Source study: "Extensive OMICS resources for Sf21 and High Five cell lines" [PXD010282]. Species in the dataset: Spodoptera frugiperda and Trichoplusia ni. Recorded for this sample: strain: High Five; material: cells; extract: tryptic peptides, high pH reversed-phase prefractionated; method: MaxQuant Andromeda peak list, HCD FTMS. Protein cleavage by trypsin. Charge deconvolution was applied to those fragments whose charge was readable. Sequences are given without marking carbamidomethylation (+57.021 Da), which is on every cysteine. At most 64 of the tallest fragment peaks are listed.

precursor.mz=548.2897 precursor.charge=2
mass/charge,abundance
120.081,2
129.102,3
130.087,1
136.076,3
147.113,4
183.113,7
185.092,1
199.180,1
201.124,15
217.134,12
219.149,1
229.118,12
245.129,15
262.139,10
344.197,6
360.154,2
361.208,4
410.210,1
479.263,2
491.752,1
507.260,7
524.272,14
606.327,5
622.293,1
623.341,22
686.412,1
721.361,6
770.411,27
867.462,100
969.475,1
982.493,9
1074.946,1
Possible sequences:
1. IDPFVYVDK, 0.99
Modified residues: none
Molecular formula: C53H78N10O15
Theoretical neutral mass: 1094.5648 Da
Explained intensity: 94%
Cleavages seen: 8 of 8
Measured neutral mass: 1094.565 Da
Order not fixed by the main ion series: none
Matched peaks: 120.08 imm(F); 129.10 y1-H2O; 130.09 y1-NH3; 136.08 imm(Y); 147.11 y1; 201.12 a2; 217.13 internal PF-CO; 229.12 b2; 245.13 internal PF; 262.14 y2; 344.20 internal PFV; 360.15 internal DPF; 361.21 y3; 410.21 internal FVY; 491.75 y8^2; 507.26 internal PFVY; 524.27 y4; 606.33 internal PFVYV; 623.34 y5; 721.36 internal PFVYVD; 770.41 y6; 867.46 y7; 982.49 y8